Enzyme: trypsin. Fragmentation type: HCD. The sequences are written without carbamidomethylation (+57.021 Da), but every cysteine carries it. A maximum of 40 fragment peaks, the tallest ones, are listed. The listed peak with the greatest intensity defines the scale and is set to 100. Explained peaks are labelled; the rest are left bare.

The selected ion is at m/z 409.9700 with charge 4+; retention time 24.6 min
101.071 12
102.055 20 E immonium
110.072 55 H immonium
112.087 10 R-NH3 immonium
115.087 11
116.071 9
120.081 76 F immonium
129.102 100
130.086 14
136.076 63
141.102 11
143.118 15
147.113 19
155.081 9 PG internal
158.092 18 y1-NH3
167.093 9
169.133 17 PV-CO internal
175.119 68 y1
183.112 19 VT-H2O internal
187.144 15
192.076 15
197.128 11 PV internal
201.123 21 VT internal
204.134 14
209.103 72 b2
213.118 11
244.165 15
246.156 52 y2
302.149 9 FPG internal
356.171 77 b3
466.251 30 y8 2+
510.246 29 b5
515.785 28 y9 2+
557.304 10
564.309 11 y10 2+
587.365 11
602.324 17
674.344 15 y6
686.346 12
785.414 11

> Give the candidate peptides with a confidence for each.
#1 AHFPGPVTRAEVEAR - secure, 99%

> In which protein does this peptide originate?
Immunity-related GTPase family Q protein (IRGQ, Q8WZA9), residues 545 to 559.

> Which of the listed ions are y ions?
y1, y2, y6, y8, y9 and y10.

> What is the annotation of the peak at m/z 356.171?
m/z 356.171 is labelled b3, which refers to the first 3 residues (AHF), charge 1+.